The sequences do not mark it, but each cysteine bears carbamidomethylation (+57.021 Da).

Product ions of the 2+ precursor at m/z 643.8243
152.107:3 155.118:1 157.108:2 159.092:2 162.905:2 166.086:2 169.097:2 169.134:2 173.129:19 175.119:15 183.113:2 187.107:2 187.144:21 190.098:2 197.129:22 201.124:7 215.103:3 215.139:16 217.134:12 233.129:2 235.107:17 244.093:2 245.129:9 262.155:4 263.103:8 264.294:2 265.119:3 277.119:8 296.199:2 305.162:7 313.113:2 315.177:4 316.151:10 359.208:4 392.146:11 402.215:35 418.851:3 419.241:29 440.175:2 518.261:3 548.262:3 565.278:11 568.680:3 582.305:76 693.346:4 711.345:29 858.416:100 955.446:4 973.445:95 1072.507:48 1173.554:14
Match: ITVDFEYPFR (99%)
Modifications: none
Molecular formula: C62H87N13O17
Precursor mass error: -0.2 ppm
Share of listed intensity explained: 92%
Marked peaks: 175.119 = y1+, 419.241 = y3+, 582.305 = y4+, 711.345 = y5+, 858.416 = y6+, 973.445 = y7+, 1072.507 = y8+, 1173.554 = y9+, 215.139 = b2+, 157.108 = y1-H2O+, 305.162 = y2-NH3+, 402.215 = y3-NH3+, 565.278 = y4-NH3+, 197.129 = b2-H2O+, 296.199 = b3-H2O+, 187.144 = a2+, 173.129 = TV-CO internal, 183.113 = TV-H2O internal, 187.107 = VD-CO internal, 201.124 = TV internal, 215.103 = VD internal, 217.134 = PF-CO internal, 235.107 = DF-CO internal, 245.129 = PF internal, 263.103 = DF internal, 277.119 = FE internal, 316.151 = TVD internal, 392.146 = DFE internal

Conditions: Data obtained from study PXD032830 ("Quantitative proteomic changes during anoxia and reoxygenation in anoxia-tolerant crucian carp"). Conditions of this sample: organism: Carassius carassius. Digestion enzyme: trypsin. The instrument used was Q Exactive.